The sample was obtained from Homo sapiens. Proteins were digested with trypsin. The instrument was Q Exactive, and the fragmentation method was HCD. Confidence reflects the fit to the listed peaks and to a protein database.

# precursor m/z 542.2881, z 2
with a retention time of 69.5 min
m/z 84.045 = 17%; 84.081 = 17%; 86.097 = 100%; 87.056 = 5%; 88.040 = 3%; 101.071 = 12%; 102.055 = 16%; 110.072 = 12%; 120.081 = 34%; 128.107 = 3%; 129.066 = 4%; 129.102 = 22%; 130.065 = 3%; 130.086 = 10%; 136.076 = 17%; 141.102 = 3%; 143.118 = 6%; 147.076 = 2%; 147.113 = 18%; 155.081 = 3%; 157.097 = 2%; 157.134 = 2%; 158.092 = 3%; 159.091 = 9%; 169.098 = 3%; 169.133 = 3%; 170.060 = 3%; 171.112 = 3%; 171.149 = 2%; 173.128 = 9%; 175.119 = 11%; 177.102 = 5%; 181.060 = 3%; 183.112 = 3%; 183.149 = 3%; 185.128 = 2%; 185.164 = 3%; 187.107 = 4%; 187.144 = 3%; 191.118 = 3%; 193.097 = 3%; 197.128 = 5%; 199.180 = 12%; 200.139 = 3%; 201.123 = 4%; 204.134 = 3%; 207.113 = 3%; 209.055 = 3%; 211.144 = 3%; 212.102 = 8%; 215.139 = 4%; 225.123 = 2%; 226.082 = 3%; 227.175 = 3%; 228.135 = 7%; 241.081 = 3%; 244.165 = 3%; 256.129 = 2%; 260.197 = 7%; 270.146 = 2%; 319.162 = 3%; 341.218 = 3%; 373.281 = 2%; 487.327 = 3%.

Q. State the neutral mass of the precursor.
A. 1082.562 Da, from (m/z − 1.00728) × 2.

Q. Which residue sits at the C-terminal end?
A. Lysine, symbol K.

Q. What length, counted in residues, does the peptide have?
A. It has 9 residues.

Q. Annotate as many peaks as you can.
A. imm. L/I (86.097); y1-H2O+ (129.102); y1+ (147.113); imm. K-NH3 (84.081); a1+ (84.045); imm. E (102.055); imm. Q (101.071); y1-NH3+ (130.086); y2+ (260.197); imm. N (87.056); b2+ (226.082); int LNL (341.218); b2-NH3+ (209.055); y4++ (244.165); y4+ (487.327); y3+ (373.281)

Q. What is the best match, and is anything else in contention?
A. {"[Gln->pyro-Glu]-QNEELNLLK": 0.99}

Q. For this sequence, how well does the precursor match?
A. theoretical_mz=542.2877; error=+0.8 ppm.

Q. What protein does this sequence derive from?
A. Kinectin (KTN1, Q86UP2), residues 1251 to 1259.

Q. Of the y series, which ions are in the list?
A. y1, y2, y3 and y4.

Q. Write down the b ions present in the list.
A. b2.